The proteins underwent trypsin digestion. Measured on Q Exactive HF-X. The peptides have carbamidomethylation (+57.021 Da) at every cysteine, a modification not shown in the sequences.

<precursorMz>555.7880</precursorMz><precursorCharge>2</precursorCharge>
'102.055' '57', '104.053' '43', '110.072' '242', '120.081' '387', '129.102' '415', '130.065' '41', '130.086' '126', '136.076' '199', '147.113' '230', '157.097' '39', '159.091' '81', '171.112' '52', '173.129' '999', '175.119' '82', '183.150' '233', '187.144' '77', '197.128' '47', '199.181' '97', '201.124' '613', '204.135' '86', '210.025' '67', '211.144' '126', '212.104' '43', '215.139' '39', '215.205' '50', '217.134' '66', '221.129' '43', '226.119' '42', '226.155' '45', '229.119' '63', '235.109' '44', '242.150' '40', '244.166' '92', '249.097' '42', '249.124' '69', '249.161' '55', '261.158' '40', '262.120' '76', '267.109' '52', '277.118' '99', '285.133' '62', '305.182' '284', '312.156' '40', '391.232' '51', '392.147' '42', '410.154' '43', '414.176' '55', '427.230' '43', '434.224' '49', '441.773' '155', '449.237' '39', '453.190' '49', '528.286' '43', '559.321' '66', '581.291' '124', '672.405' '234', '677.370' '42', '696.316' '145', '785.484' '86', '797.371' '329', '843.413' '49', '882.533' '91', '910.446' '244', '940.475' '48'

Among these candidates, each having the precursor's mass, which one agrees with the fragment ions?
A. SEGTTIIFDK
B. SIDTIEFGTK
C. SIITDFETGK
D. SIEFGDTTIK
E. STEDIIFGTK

Candidate C: SIITDFETGK.

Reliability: 99%
Assignments: immonium E = 102.055, immonium F = 120.081, y1-H2O+ = 129.102, y1-NH3+ = 130.086, y1+ = 147.113, a2+ = 173.129, internal IT-CO = 187.144, internal IT-H2O = 197.128, b2+ = 201.124, y2+ = 204.135, internal IT = 215.139, internal FE-CO = 249.124, internal FE = 277.118, y3+ = 305.182, internal DFE = 392.147, y4+ = 434.224, y5+ = 581.291, y6+ = 696.316, y7+ = 797.371, y8+ = 910.446